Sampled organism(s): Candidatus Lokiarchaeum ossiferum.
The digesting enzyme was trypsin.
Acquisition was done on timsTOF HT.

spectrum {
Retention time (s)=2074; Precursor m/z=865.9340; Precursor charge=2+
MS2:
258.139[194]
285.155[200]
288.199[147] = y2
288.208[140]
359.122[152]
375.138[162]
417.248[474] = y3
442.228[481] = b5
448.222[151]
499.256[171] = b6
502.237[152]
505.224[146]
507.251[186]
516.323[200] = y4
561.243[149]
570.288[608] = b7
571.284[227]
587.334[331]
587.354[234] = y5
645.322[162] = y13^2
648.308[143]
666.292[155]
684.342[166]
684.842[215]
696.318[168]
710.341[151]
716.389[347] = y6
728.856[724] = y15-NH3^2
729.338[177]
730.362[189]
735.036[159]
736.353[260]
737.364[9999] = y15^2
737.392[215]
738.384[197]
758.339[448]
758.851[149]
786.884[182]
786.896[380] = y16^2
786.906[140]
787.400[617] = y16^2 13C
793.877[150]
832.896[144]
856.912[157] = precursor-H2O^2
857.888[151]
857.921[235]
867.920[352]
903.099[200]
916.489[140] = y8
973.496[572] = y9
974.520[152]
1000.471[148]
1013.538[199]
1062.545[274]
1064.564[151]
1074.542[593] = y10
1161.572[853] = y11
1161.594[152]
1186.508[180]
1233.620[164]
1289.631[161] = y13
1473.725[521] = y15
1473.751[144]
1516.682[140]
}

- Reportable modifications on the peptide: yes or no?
  No, there is none to report.

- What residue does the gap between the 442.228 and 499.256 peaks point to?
  Gap: 57.028 | Match: glycine (G) | Residue mass: 57.021

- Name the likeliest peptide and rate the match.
  SAVPSGASTGEAEAVELR
Probability: 0.99

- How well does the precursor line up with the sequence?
  Calc. m/z 865.9314, error +3.0 ppm.